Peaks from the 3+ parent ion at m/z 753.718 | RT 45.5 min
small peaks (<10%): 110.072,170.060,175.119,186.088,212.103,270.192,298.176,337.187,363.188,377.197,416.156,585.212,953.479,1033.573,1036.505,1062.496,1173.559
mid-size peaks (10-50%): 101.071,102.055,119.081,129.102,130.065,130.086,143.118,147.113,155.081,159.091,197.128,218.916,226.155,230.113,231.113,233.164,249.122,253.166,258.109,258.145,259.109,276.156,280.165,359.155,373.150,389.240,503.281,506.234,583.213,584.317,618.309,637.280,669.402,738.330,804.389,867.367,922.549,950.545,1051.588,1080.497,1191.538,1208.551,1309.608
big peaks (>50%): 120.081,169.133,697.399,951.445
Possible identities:
#1 LRE(cam)QLGPVTQEFWDNLEK [0.70]
Neutral mass: 2258.132 Da
Annotated peaks: F immonium at 120.081, internal-PV-CO at 169.133, b5 at 697.399, y7 at 951.445, y6 at 804.389, b8 at 950.545, y1 at 147.113, internal-TQ at 230.113, y5 at 618.309, y8 at 1080.497, y4 at 503.281, Q immonium at 101.071, b4 at 584.317, y1-H2O at 129.102, b2-NH3 at 253.166, W immonium at 159.091, y1-NH3 at 130.086, internal-TQE at 359.155, y2-H2O at 258.145, a8 at 922.549, y10 at 1309.608, y2 at 276.156, internal-GP at 155.081, E immonium at 102.055, a5 at 669.402, internal-PVT-H2O at 280.165, internal-QE at 258.109, b9 at 1051.588, y9 at 1208.551, internal-PV at 197.128, y3 at 389.240, y9-NH3 at 1191.538, internal-TQ-H2O at 212.103, internal-PVT at 298.176, b2 at 270.192, b9-H2O at 1033.573, y8-H2O at 1062.496, internal-WDN at 416.156

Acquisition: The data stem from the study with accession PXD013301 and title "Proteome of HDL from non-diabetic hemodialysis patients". The sample comes from Homo sapiens. Experimental condition: material: HDL from plasma; clinical group: healthy control (potential kidney donor). Proteolytic enzyme: trypsin. MS/MS acquired on Q Exactive.